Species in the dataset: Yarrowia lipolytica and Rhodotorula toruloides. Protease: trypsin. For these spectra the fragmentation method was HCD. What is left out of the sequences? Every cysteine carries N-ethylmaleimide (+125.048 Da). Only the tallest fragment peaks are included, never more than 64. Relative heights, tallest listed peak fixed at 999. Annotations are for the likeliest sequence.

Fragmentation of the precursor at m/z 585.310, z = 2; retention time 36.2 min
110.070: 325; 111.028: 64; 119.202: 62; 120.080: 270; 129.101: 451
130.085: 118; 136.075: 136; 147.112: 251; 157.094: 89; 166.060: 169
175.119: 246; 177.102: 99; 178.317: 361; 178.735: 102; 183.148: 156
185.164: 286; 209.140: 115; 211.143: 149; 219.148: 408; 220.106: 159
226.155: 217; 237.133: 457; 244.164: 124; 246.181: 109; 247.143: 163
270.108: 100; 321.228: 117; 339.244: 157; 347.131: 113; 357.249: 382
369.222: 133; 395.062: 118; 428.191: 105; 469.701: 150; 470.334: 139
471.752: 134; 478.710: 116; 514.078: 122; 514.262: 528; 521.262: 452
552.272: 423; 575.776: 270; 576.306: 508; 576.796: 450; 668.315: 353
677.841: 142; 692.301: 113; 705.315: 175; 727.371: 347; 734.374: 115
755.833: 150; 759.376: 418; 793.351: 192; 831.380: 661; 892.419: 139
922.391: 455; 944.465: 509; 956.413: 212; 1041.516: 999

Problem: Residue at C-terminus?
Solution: The residue is arginine (R).

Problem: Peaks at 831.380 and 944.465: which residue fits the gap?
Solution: The gap comes to 113.085. The residue that fits is leucine or isoleucine (L/I), residue mass 113.084.

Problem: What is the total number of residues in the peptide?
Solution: Its length is 9 residues.

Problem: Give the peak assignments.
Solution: Y immonium at 136.075 | y1+ at 175.119 | b2+ at 226.155 | b3-H2O+ at 321.228 | y3+ at 369.222 | y8++ at 521.262 | precursor-H2O++ at 576.306 | precursor-NH3++ at 576.796 | y5+ at 668.315 | y6+ at 831.380 | y7+ at 944.465 | y8+ at 1041.516

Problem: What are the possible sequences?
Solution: KPLYCAPPR [almost certain]

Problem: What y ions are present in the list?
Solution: y1, y3, y5, y6, y7 and y8.

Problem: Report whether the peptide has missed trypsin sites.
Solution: No, none.

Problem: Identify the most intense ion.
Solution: m/z: 1041.516 | Ion: y8+ | Description: the last 8 residues (PLYCAPPR), charge 1+